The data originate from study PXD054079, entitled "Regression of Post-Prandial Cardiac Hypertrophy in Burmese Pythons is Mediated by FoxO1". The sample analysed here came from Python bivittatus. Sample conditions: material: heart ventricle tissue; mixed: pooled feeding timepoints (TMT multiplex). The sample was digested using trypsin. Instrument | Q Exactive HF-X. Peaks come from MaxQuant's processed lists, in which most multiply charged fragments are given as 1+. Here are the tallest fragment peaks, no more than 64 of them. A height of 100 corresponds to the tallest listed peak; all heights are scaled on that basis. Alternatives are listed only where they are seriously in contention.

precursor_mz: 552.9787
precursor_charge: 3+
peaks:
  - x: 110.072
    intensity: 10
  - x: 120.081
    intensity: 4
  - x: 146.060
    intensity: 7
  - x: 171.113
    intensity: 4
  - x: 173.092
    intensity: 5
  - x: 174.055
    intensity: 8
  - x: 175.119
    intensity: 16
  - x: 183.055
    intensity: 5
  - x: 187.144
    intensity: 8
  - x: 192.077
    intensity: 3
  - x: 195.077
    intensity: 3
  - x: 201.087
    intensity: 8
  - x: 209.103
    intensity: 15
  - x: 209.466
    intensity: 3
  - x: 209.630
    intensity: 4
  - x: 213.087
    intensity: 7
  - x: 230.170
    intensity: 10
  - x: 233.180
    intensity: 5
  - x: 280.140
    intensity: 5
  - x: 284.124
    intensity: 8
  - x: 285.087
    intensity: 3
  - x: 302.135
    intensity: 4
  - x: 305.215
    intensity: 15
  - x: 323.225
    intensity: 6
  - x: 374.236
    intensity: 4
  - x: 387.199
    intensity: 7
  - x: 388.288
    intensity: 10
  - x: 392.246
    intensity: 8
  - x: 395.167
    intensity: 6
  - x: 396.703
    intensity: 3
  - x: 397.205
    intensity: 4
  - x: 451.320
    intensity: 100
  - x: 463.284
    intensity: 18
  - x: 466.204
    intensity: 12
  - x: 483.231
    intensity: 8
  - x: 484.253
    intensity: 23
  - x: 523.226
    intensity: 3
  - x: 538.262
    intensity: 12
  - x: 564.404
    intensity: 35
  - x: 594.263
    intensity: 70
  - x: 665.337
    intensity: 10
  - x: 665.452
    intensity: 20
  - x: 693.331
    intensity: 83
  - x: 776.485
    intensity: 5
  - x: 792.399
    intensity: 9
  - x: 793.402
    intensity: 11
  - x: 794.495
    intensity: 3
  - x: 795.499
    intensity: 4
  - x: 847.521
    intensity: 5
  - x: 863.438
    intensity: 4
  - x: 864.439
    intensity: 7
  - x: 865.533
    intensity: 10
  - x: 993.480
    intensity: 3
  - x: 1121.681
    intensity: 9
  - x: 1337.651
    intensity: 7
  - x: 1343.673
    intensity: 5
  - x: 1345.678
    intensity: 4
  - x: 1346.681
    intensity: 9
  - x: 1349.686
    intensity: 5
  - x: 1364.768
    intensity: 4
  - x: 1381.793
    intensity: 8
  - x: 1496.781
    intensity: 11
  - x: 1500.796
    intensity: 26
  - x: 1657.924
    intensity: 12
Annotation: y1 (451.320) | y2 (564.404) | y3 (665.452) | y4 (794.495) | y5 (865.533) | b2 (209.103) | b3 (280.140) | b4 (395.167) | b5 (466.204) | b6 (594.263) | b7 (693.331) | b8 (792.399) | b8++ (396.703) | b9 (863.438) | y4-H2O (776.485) | y5-H2O (847.521) | b11-H2O++ (538.262) | a7 (665.337) | int. VA (171.113) | int. AE-CO (173.092) | int. AE (201.087) | int. AET-H2O (284.124) | int. AET (302.135) | Imm-H (110.072) | whole tag (305.215)
Interpretation: AHADAQVVAETLK(tmtpro)
Confidence: high, 99%
Elemental formula: C66[13C]7H122N18[15N]2O23
Calculated monoisotopic mass: 1655.9167 Da
Error: -1.5 ppm
Protein's organism: Python bivittatus
Order not shown by the fragments: A1-H2